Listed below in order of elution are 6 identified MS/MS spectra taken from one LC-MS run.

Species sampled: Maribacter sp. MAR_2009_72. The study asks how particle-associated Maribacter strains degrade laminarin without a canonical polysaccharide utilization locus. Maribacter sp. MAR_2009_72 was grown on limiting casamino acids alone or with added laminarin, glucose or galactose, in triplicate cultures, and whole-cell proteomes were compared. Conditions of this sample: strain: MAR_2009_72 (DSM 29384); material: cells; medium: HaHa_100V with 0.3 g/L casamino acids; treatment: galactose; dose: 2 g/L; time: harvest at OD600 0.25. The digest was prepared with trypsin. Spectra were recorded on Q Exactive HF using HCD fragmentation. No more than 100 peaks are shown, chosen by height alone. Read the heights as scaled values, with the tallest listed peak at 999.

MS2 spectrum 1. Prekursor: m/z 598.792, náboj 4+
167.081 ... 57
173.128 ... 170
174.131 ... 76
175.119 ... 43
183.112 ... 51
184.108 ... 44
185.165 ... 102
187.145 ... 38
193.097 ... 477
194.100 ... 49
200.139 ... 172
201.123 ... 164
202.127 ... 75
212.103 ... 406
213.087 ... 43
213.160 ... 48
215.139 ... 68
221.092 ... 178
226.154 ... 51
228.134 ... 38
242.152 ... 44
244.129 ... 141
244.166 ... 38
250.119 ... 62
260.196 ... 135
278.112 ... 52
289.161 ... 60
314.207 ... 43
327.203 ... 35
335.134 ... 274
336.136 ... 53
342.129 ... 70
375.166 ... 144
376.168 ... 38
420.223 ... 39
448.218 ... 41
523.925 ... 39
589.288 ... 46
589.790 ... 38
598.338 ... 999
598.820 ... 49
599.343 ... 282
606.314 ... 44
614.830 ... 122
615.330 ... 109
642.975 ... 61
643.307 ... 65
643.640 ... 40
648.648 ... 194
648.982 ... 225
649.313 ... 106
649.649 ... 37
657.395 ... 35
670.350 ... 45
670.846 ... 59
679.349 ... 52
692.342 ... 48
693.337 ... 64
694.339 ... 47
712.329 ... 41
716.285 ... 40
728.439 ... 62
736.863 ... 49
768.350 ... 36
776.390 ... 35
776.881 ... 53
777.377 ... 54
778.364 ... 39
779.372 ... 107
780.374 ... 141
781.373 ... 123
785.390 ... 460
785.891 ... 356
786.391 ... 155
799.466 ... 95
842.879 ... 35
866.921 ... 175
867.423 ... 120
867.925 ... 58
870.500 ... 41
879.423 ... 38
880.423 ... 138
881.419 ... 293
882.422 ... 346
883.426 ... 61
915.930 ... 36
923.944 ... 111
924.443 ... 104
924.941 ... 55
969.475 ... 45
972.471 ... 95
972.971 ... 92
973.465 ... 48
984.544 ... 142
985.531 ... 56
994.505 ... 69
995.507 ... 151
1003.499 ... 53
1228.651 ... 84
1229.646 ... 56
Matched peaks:
260.196 → y2+
1003.499 → y8+
1228.651 → y10+
614.830 → y10++
679.349 → y11++
736.863 → y12++
785.390 → y13++
523.925 → y13+++
866.921 → y14++
923.944 → y15++
972.471 → y16++
648.648 → y16+++
221.092 → b2+
335.134 → b3+
448.218 → b4+
606.314 → y10-NH3++
670.350 → y11-H2O++
776.390 → y13-H2O++
776.881 → y13-NH3++
193.097 → a2+
420.223 → a4+
342.129 → int. PDE
375.166 → int. PNY
712.329 → int. PKNDQE
716.285 → int. PNYPDE
194.100 → a2+ 13C
336.136 → b3+ 13C
376.168 → int. PNY 13C
615.330 → y10++ 13C
648.982 → y16+++ 13C
649.313 → y16+++ 13C2
649.649 → y16+++ 13C3
670.846 → y11-H2O++ 13C
777.377 → y13-NH3++ 13C
785.891 → y13++ 13C
786.391 → y13++ 13C2
867.423 → y14++ 13C
867.925 → y14++ 13C2
924.443 → y15++ 13C
924.941 → y15++ 13C2
972.971 → y16++ 13C
973.465 → y16++ 13C2
1229.646 → y10+ 13C
Top candidate: GYNLPNYPDEPKNDQEKEIK selected as M+1 (confidence 99%)
Modifications: none | Intensity explained: 45% | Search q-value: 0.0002

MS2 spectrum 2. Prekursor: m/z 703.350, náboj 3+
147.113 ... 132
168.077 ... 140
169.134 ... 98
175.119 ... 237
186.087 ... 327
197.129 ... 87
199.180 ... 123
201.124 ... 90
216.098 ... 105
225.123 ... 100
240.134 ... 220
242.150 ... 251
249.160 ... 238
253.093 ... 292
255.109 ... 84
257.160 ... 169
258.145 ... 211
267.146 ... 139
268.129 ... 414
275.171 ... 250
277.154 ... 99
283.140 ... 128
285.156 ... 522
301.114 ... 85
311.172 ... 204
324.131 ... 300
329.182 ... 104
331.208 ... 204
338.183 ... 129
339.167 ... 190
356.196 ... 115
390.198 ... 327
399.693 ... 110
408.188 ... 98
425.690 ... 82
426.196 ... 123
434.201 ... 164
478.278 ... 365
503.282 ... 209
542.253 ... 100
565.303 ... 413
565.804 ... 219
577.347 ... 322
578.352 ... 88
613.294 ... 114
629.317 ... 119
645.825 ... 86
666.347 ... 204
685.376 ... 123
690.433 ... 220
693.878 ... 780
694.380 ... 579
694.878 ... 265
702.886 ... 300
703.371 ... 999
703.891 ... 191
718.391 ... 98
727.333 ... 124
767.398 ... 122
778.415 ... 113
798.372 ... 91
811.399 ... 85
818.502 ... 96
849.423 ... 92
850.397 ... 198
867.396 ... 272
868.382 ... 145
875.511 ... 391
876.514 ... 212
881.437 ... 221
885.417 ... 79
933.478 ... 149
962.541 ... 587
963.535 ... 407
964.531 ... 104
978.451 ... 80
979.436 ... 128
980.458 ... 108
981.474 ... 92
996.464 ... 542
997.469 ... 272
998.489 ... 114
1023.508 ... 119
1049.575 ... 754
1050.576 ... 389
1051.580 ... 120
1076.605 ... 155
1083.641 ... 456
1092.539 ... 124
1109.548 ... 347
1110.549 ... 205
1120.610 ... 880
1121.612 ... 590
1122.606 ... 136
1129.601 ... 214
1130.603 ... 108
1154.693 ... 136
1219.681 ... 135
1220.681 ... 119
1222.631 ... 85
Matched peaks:
147.113 → y1+
275.171 → y2+
390.198 → y3+
503.282 → y4+
666.347 → y5+
767.398 → y6+
881.437 → y7+
996.464 → y8+
1109.548 → y9+
1222.631 → y10+
242.150 → b2+
356.196 → b3+
542.253 → b5+
613.294 → b6+
727.333 → b7+
798.372 → b8+
998.489 → b10+
257.160 → y2-H2O+
258.145 → y2-NH3+
978.451 → y8-H2O+
979.436 → y8-NH3+
225.123 → b2-NH3+
338.183 → b3-H2O+
339.167 → b3-NH3+
867.396 → b9-H2O+
868.382 → b9-NH3+
301.114 → int. NDA
997.469 → y8+ 13C
1110.549 → y9+ 13C
Top candidate: IQNDAANASLIDNTYIDQK selected as M+1 (confidence 99%)
Modifications: none | Intensity explained: 24% | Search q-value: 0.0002

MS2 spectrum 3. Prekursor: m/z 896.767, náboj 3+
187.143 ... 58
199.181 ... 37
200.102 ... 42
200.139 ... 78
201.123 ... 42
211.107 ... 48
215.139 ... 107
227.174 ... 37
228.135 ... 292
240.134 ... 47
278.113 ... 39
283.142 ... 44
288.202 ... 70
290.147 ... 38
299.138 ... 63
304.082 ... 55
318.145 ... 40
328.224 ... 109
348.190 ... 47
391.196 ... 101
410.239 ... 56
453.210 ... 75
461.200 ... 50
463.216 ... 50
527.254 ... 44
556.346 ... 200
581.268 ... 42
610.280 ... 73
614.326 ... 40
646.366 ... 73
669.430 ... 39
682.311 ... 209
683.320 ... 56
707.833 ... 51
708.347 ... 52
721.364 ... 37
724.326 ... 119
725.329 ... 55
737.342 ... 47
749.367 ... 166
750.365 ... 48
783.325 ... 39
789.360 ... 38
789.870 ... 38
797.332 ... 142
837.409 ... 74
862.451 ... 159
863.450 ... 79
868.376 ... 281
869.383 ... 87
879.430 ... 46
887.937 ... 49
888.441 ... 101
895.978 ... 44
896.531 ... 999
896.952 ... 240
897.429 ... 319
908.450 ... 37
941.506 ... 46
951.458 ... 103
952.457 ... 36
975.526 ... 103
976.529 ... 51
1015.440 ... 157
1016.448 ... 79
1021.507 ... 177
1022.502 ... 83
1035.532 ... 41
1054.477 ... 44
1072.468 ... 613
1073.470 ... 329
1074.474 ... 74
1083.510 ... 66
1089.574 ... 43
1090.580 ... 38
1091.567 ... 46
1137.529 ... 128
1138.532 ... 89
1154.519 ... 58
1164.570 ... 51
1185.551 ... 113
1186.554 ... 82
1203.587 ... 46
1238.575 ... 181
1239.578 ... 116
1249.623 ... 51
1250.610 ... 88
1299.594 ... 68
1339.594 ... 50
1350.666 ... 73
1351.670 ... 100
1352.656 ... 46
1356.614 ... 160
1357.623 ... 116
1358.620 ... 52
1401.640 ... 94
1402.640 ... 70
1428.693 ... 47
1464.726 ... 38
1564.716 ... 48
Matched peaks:
290.147 → y2+
453.210 → y3+
581.268 → y4+
682.311 → y5+
797.332 → y6+
868.376 → y7+
1015.440 → y8+
1072.468 → y9+
1185.551 → y10+
1299.594 → y11+
1356.614 → y12+
749.367 → b6+
862.451 → b7+
975.526 → b8+
1089.574 → b9+
1054.477 → y9-H2O+
1339.594 → y12-NH3+
240.134 → b2-H2O+
721.364 → a6+
683.320 → y5+ 13C
750.365 → b6+ 13C
863.450 → b7+ 13C
869.383 → y7+ 13C
976.529 → b8+ 13C
1016.448 → y8+ 13C
1073.470 → y9+ 13C
1074.474 → y9+ 13C2
1090.580 → b9+ 13C
1186.554 → y10+ 13C
1357.623 → y12+ 13C
1358.620 → y12+ 13C2
Top candidate: KEFMNVLLNNQGNLGFADTQYDR selected as M+1 (confidence 95%)
Modifications: none | Intensity explained: 37% | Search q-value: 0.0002

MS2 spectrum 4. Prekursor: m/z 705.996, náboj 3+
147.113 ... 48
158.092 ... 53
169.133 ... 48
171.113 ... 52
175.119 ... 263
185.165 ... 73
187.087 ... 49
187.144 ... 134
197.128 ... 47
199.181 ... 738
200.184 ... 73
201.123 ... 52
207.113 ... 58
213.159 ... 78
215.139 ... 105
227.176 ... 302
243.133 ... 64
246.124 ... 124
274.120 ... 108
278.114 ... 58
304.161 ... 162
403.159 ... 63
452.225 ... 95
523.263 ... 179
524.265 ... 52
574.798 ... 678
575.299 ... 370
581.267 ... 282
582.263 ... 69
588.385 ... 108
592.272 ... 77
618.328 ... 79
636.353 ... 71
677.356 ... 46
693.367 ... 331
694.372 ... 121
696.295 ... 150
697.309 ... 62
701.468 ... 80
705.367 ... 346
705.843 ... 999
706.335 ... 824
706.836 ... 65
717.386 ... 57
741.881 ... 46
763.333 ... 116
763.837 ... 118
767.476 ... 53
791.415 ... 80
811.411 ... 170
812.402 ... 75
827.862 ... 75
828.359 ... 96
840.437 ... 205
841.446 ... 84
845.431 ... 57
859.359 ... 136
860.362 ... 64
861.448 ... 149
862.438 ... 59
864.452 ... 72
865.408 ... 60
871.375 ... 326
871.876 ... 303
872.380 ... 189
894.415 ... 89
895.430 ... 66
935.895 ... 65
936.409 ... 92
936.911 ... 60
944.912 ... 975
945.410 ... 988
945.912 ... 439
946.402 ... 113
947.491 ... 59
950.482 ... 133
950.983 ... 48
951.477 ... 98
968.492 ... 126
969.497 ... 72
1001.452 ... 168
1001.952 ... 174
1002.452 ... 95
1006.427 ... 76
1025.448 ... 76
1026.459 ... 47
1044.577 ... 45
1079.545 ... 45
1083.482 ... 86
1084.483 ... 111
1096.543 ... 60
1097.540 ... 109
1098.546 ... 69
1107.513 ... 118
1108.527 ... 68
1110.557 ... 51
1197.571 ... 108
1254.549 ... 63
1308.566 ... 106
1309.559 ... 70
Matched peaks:
175.119 → y1+
452.225 → y3+
581.267 → y4+
696.295 → y5+
859.359 → y6+
1006.427 → y7+
1254.549 → y9+
763.333 → y11++
827.862 → y12++
871.375 → y13++
944.912 → y14++
1001.452 → y15++
227.176 → b2+
861.448 → b7+
158.092 → y1-NH3+
697.309 → y10-NH3++
199.181 → a2+
200.184 → a2+ 13C
763.837 → y11++ 13C
828.359 → y12++ 13C
860.362 → y6+ 13C
871.876 → y13++ 13C
872.380 → y13++ 13C2
945.410 → y14++ 13C
945.912 → y14++ 13C2
1001.952 → y15++ 13C
1002.452 → y15++ 13C2
Top candidate: LLFSEDRFTFYDENYR selected as M+1 (confidence 99%)
Modifications: none | Intensity explained: 42% | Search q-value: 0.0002

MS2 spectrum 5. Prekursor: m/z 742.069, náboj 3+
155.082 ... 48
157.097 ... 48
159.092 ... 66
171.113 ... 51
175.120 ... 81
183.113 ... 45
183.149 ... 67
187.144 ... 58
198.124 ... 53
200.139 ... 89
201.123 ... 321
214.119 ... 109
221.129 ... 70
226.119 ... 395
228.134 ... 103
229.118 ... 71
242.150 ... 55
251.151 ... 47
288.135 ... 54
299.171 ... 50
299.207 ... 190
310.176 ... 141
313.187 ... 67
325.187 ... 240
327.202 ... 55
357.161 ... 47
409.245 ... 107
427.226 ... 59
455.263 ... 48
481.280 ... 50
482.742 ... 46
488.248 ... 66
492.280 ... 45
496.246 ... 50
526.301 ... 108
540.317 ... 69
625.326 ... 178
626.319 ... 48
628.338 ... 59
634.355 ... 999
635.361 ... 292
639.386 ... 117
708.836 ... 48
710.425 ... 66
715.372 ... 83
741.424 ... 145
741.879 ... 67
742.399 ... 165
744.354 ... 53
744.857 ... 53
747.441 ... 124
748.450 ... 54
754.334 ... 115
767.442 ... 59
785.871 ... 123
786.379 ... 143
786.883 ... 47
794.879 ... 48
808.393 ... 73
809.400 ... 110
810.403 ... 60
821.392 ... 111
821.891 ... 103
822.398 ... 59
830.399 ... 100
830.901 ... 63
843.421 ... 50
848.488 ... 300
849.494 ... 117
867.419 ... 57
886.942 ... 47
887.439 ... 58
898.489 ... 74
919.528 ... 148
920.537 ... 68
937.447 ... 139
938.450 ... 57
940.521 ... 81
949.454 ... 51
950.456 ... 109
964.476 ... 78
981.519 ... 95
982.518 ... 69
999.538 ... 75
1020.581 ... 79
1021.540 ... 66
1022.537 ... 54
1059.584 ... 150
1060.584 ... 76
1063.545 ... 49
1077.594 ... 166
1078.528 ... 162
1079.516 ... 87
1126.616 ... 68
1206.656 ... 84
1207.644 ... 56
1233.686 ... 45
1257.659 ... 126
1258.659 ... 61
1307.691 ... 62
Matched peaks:
310.176 → y2+
409.245 → y3+
634.355 → y5+
747.441 → y6+
848.488 → y7+
919.528 → y8+
1020.581 → y9+
1077.594 → y10+
157.097 → b2+
214.119 → b3+
327.202 → b4+
455.263 → b5+
526.301 → b6+
639.386 → b7+
710.425 → b8+
767.442 → b9+
898.489 → b10+
999.538 → b11+
1059.584 → y10-H2O+
1206.656 → y11-H2O+
1207.644 → y11-NH3+
1307.691 → y12-H2O+
981.519 → b11-H2O+
299.207 → a4+
228.134 → int. GGI
242.150 → int. IAG
299.171 → int. GIQ
313.187 → int. IQA
325.187 → int. PQV
488.248 → int. PQVY
635.361 → y5+ 13C
748.450 → y6+ 13C
849.494 → y7+ 13C
920.537 → y8+ 13C
982.518 → b11-H2O+ 13C
1060.584 → y10-H2O+ 13C
Top candidate: VGGIQAIAGMTFGTATIPQVYK selected as M+1 (confidence 99%)
Modifications: none | Intensity explained: 47% | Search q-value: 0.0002

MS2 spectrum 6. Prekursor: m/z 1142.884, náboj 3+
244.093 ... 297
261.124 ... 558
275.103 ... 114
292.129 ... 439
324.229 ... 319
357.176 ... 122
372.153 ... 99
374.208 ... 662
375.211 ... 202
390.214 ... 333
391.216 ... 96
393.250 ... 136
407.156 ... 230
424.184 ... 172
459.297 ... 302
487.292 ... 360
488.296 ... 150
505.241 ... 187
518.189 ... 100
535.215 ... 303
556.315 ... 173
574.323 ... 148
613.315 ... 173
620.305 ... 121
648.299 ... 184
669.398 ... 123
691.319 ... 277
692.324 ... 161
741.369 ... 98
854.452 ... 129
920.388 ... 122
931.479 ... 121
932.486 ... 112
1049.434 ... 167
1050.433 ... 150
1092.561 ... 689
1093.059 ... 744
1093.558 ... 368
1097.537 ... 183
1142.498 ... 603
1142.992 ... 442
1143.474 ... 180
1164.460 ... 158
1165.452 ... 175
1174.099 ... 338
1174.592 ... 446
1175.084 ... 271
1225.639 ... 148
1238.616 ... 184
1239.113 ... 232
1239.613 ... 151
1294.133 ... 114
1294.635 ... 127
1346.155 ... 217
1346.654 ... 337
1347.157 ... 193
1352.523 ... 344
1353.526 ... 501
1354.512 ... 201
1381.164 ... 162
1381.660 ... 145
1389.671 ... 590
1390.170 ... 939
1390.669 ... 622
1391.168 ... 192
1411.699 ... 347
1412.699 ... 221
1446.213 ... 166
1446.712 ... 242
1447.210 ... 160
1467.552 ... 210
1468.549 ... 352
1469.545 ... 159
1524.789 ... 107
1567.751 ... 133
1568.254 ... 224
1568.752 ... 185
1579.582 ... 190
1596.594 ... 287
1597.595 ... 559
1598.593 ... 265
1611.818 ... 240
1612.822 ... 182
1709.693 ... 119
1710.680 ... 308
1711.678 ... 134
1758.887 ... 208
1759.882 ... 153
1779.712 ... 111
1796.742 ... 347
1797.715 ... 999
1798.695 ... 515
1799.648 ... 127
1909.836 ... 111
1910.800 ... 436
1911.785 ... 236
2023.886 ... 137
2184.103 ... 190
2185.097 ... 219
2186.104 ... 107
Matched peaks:
613.315 → y5+
741.369 → y6+
854.452 → y7+
1097.537 → y9+
1225.639 → y10+
1411.699 → y12+
1524.789 → y13+
1611.818 → y14+
1758.887 → y15+
2184.103 → y19+
1092.561 → y19++
1174.099 → y20++
1238.616 → y21++
1346.155 → y23++
1389.671 → y24++
1446.213 → y25++
1567.751 → y27++
292.129 → b2+
407.156 → b3+
535.215 → b4+
648.299 → b5+
1294.133 → y22-NH3++
1381.164 → y24-NH3++
275.103 → b2-NH3+
518.189 → b4-NH3+
620.305 → a5+
357.176 → int. DQI
372.153 → int. QDQ
1093.059 → y19++ 13C
1093.558 → y19++ 13C2
1174.592 → y20++ 13C
1175.084 → y20++ 13C2
1239.113 → y21++ 13C
1239.613 → y21++ 13C2
1294.635 → y22-NH3++ 13C
1346.654 → y23++ 13C
1347.157 → y23++ 13C2
1381.660 → y24-NH3++ 13C
1390.170 → y24++ 13C
1390.669 → y24++ 13C2
1391.168 → y24++ 13C3
1412.699 → y12+ 13C
1446.712 → y25++ 13C
1447.210 → y25++ 13C2
1568.254 → y27++ 13C
1568.752 → y27++ 13C2
1612.822 → y14+ 13C
1759.882 → y15+ 13C
2185.097 → y19+ 13C
2186.104 → y19+ 13C2
Top candidate: YQDQISSQEYPTNLFSLGEKNELQSFFGR selected as M+1 (confidence 99%)
Modifications: none | Intensity explained: 48% | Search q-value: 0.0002